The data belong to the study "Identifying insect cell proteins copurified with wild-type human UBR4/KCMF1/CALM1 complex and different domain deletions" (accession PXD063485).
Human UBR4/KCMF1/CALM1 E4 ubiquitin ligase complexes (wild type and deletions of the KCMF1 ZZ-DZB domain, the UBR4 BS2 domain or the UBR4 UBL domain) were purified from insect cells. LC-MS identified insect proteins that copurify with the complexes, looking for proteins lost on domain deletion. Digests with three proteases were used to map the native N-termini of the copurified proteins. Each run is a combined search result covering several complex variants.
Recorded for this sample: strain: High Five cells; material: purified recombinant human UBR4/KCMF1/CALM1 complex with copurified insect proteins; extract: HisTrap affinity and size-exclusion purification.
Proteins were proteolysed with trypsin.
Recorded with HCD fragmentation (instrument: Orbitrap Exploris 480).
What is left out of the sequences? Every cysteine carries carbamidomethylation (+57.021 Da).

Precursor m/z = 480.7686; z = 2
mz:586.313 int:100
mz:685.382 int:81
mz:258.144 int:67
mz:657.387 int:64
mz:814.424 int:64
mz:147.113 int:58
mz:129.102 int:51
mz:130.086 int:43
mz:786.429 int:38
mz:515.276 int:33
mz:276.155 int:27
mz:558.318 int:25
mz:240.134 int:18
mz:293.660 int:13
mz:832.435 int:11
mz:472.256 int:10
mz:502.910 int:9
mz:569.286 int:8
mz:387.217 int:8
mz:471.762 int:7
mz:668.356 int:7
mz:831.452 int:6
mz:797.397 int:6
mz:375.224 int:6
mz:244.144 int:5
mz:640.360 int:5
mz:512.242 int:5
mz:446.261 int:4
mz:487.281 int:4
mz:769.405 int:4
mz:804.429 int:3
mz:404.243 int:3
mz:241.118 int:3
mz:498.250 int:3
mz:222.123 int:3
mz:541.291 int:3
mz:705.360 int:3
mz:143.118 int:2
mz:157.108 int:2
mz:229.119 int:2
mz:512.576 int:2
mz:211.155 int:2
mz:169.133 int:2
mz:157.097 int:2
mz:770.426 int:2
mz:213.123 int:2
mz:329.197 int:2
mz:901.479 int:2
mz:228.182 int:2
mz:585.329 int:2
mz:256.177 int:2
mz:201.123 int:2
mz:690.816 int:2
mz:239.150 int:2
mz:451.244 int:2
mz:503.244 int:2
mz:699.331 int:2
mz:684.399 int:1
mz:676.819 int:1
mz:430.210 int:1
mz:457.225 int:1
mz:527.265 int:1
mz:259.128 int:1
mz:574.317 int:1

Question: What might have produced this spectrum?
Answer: RVMQAVEK
Probability: 99%

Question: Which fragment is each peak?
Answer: {"586.313": "b5", "685.382": "b6", "258.144": "b4++", "657.387": "a6", "814.424": "b7", "147.113": "y1", "129.102": "y1-H2O", "130.086": "y1-NH3", "786.429": "a7", "515.276": "b4", "276.155": "y2", "558.318": "a5", "293.660": "b5++", "472.256": "parent-NH3++", "569.286": "b5-NH3", "387.217": "b3", "471.762": "parent-H2O++", "668.356": "b6-NH3", "797.397": "b7-NH3", "375.224": "y3", "446.261": "y4", "487.281": "a4", "804.429": "y7", "498.250": "b4-NH3", "705.360": "y6", "229.119": "VE internal", "228.182": "a2", "256.177": "b2", "201.123": "VE-CO internal", "239.150": "b2-NH3", "430.210": "VMQA internal", "259.128": "y2-NH3", "574.317": "y5"}

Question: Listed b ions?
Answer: b2, b3, b4, b5, b6 and b7.